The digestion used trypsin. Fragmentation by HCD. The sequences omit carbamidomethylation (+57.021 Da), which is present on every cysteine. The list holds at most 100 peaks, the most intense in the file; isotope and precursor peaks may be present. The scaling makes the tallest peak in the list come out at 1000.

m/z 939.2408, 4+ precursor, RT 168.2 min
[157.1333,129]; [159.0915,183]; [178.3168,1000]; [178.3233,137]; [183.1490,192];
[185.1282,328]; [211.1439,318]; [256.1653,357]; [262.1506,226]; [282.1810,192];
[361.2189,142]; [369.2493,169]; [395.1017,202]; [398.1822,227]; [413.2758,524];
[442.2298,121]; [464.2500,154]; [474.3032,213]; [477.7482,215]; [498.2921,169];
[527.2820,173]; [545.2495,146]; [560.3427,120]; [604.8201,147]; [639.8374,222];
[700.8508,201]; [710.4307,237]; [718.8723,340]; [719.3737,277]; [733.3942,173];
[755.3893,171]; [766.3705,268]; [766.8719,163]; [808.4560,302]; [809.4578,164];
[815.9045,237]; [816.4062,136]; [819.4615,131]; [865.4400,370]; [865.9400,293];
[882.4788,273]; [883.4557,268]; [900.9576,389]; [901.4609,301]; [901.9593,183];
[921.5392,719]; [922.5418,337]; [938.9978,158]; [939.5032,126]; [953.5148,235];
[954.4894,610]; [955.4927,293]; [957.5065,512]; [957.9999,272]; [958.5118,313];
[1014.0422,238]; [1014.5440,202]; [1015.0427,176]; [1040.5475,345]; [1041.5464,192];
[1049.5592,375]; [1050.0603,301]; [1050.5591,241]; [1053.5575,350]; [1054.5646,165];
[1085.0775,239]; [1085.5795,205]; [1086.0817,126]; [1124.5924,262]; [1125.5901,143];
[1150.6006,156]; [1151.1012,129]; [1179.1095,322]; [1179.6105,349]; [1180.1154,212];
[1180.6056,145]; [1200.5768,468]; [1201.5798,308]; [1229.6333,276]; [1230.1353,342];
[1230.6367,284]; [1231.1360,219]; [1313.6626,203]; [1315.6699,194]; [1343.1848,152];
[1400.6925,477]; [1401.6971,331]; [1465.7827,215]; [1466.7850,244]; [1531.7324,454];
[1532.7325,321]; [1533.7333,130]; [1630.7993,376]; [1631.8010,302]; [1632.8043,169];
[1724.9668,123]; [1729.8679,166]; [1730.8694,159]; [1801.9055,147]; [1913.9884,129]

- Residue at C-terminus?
  Arginine, i.e. R.

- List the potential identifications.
  IAALEGAEQAVATATGMAAILAVVMSLCSAGDHVLVSR
Estimated confidence: very high

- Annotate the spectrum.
  954.4894: b10
957.5065: y18++
1400.6925: y13
1200.5768: y11
1531.7324: y14
900.9576: y17++
1630.7993: y15
1049.5592: y20++
865.4400: y16++
256.1653: b3
1053.5575: b11
1179.6105: y23++ iso1
1040.5475: y10
1230.1353: y24++ iso1
1401.6971: y13 iso1
185.1282: b2
1179.1095: y23++
1532.7325: y14 iso1
1201.5798: y11 iso1
1631.8010: y15 iso1
901.4609: y17++ iso1
1050.0603: y20++ iso1
865.9400: y16++ iso1
955.4927: b10 iso1
1230.6367: y24++ iso2
1229.6333: y24++
882.4788: y8
957.9999: y18++ iso1
766.3705: y14++
883.4557: b9
1124.5924: b12
1050.5591: y20++ iso2
1085.0775: y21++
1014.0422: y19++
710.4307: y6
815.9045: y15++
953.5148: y9
262.1506: y2
1231.1360: y24++ iso3
474.3032: y4
1180.1154: y23++ iso2
1085.5795: y21++ iso1
1313.6626: y12
1014.5440: y19++ iso1
700.8508: y13++
1315.6699: y26++
1041.5464: y10 iso1
901.9593: y17++ iso2
1015.0427: y19++ iso2
755.3893: b8
369.2493: b4
1632.8043: y15 iso2
498.2921: b5
1729.8679: y16
1054.5646: b11 iso1
766.8719: y14++ iso1
1730.8694: y16 iso1
1150.6006: y22++
1125.5901: b12 iso1
361.2189: y3
816.4062: y15++ iso1
1533.7333: y14 iso2
1913.9884: y18
157.1333: a2
1151.1012: y22++ iso1
1086.0817: y21++ iso2

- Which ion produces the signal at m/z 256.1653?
  The signal at m/z 256.1653 is annotated b3: the first 3 residues (IAA), charge 1+.